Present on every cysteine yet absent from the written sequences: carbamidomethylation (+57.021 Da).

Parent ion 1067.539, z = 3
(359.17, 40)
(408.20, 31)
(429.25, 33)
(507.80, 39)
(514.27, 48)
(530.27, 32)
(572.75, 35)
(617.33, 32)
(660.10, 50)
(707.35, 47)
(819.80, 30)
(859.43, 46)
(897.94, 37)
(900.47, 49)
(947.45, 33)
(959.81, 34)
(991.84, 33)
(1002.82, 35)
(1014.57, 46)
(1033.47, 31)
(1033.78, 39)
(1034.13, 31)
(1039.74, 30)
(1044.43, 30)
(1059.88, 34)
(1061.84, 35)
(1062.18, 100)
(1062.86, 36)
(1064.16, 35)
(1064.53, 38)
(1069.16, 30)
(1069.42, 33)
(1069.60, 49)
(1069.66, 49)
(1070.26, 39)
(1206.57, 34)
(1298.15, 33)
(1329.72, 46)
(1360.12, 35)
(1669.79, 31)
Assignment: RFPALVNCTNIDWFHEWPETALVSVAK
How sure: 60%
Fragment matches:
(359.17, 40) [?]
(408.20, 31) [?]
(429.25, 33) [?]
(507.80, 39) [y(10)^2]
(514.27, 48) [?]
(530.27, 32) [b(9)^2]
(572.75, 35) [?]
(617.33, 32) [?]
(660.10, 50) [?]
(707.35, 47) [?]
(819.80, 30) [?]
(859.43, 46) [b(14)-NH3^2]
(897.94, 37) [?]
(900.47, 49) [y(15)^2]
(947.45, 33) [?]
(959.81, 34) [?]
(991.84, 33) [?]
(1002.82, 35) [?]
(1014.57, 46) [y(10)]
(1033.47, 31) [?]
(1033.78, 39) [?]
(1034.13, 31) [?]
(1039.74, 30) [?]
(1044.43, 30) [?]
(1059.88, 34) [?]
(1061.84, 35) [precursor-NH3^3]
(1062.18, 100) [precursor-NH3^3 13C]
(1062.86, 36) [?]
(1064.16, 35) [?]
(1064.53, 38) [?]
(1069.16, 30) [?]
(1069.42, 33) [?]
(1069.60, 49) [?]
(1069.66, 49) [?]
(1070.26, 39) [?]
(1206.57, 34) [?]
(1298.15, 33) [?]
(1329.72, 46) [y(12)]
(1360.12, 35) [?]
(1669.79, 31) [?]

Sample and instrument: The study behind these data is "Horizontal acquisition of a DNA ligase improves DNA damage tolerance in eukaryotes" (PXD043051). The sample is from Adineta vaga. The sample: material: whole animal soluble protein extract. Peptides were generated by digestion with trypsin. MS/MS acquired on timsTOF Pro.